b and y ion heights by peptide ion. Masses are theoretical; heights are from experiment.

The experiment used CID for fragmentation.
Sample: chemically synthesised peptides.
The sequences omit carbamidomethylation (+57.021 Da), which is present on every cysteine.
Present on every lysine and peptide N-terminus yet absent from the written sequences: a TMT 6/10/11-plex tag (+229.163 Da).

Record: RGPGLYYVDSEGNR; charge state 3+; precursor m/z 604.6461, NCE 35
[625.840,100] = b9++
[562.258,51] = y5
[518.792,29] = b7++
[677.285,27] = y6
[733.878,25] = b11++
[568.327,24] = b8++
[776.353,18] = y7
[819.410,16] = b13++
[437.261,15] = b6++
[346.183,14] = y3
[939.417,11] = y8
[762.388,8] = b12++
[669.356,7] = b10++
[873.514,6] = b6
[710.451,5] = b5
[299.187,4] = b4++
[355.729,4] = b5++
[1036.578,4] = b7
[475.226,3] = y4
[1102.480,3] = y9
[386.271,2] = b1
[540.346,2] = b3
[597.367,2] = b4
[175.119,1] = y1
[1369.638,1] = y12

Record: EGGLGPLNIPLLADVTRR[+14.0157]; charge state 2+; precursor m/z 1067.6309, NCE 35
[888.528,100] = y17++
[1080.625,33] = b9
[967.541,32] = b8
[1589.910,32] = b14
[545.352,25] = y4
[973.567,21] = b17++
[643.361,14] = b5
[1946.127,14] = b17
[586.340,12] = b4
[1474.883,10] = b13
[853.498,8] = b7
[774.965,7] = y14++
[1054.637,7] = y9
[473.256,6] = b3
[860.017,6] = y16++
[527.822,5] = y9++
[1290.762,5] = b11
[1403.846,5] = b12
[416.234,4] = b2
[831.507,4] = y15++
[359.213,3] = b1
[1491.901,3] = y13
[660.379,2] = y5
[731.416,2] = y6
[844.500,2] = y7
[957.584,2] = y8
[1167.721,2] = y10
[1281.764,2] = y11
[1548.922,2] = y14
[740.414,1] = b6
[746.454,1] = y13++
[1688.978,1] = b15
[1719.028,1] = y16

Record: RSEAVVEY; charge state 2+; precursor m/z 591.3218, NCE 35
[500.785,100] = b7++
[410.192,33] = y3
[436.264,29] = b6++
[871.520,19] = b6
[386.729,15] = b5++
[772.451,14] = b5
[1000.562,9] = b7
[509.261,7] = y4
[337.195,4] = b4++
[182.081,3] = y1
[311.124,3] = y2
[386.271,3] = b1
[673.383,3] = b4
[473.303,2] = b2
[580.298,2] = y5
[602.346,2] = b3

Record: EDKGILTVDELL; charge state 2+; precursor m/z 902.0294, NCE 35
[715.419,100] = b9++
[779.940,98] = b10++
[836.482,64] = b11++
[557.847,13] = b6++
[474.240,12] = b2
[608.371,12] = b7++
[657.905,11] = b8++
[1329.819,7] = y10
[831.498,6] = b3
[1001.603,5] = b5
[1114.687,5] = b6
[802.456,4] = y7
[359.213,2] = b1
[1215.735,2] = b7
[1444.846,2] = y11
[689.372,1] = y6
[1314.803,1] = b8
[1429.830,1] = b9

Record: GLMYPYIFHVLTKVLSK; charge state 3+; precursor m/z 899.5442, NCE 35
[1002.127,100] = y13++
[872.068,70] = y11++
[694.380,53] = b4
[1117.662,53] = b15++
[1061.120,52] = b14++
[1083.658,44] = y14++
[376.276,41] = y1
[1246.850,41] = y7
[676.357,40] = b9++
[741.992,37] = y9++
[531.316,33] = b3
[1011.586,32] = b13++
[675.460,30] = y4
[576.392,29] = y3
[1214.648,29] = b8
[782.433,28] = b11++
[815.526,28] = y10++
[1067.580,28] = b7
[1133.766,25] = y6
[463.308,24] = y2
[673.463,24] = y8++
[954.496,24] = b6
[623.929,22] = y7++
[1032.718,20] = y5
[725.891,17] = b10++
[400.276,15] = b2
[1205.720,14] = y16++
[1345.918,14] = y8
[1149.178,13] = y15++
[516.863,10] = y5++
[1351.707,10] = b9
[791.432,8] = b5
[1450.775,8] = b10
[1482.977,8] = y9
[953.600,6] = y12++
[1563.859,5] = b11
[287.192,4] = b1
[567.387,4] = y6++
[288.700,2] = y3++
[1630.046,1] = y10
[1664.907,1] = b12

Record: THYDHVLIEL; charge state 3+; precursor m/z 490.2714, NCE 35
[669.356,100] = b9++
[604.835,42] = b8++
[548.293,29] = b7++
[442.217,4] = b5++
[261.145,3] = y2
[374.229,2] = y3
[468.277,1] = b2

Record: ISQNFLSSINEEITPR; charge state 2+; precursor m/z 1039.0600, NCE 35
[819.456,100] = b5
[1145.580,80] = y10
[1734.866,79] = y15
[932.540,76] = b6
[858.432,59] = y7
[672.388,52] = b4
[1258.664,52] = y11
[1519.775,44] = y13
[1058.548,41] = y9
[1019.572,40] = b7
[486.303,36] = y4
[615.346,36] = y5
[1405.732,35] = y12
[1219.688,33] = b9
[1591.817,30] = b12
[971.516,29] = y8
[1106.604,29] = b8
[343.254,28] = b1
[1462.774,26] = b11
[744.389,21] = y6
[1805.948,19] = b14
[558.345,17] = b3
[373.219,15] = y3
[430.286,15] = b2
[1333.731,14] = b10
[1647.834,14] = y14
[1903.001,10] = b15
[867.936,7] = y15++
[1704.901,7] = b13
[629.836,2] = y11++
[824.420,2] = y14++
[703.370,1] = y12++

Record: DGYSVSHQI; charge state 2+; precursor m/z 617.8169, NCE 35
[552.270,100] = b8++
[975.473,15] = b7
[488.240,14] = b7++
[838.414,12] = b6
[751.382,9] = b5
[242.629,5] = y4++
[484.251,5] = y4
[397.219,4] = y3
[260.160,3] = y2
[565.282,3] = b3
[345.197,2] = b1
[652.314,2] = b4
[583.320,1] = y5
[890.437,1] = y8

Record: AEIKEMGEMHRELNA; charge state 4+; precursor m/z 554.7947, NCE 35
[709.708,100] = b14+++
[673.873,49] = b8++
[671.694,47] = b13+++
[739.385,31] = y6
[515.321,24] = b5++
[435.716,22] = y7++
[633.999,14] = b12+++
[528.748,12] = y9++
[609.352,12] = b7++
[370.196,8] = y6++
[450.800,8] = b4++
[538.951,8] = b10+++
[543.334,8] = b3
[580.841,8] = b6++
[590.985,8] = b11+++
[602.326,8] = y5
[594.268,6] = y10++
[430.250,2] = b2
[870.425,2] = y7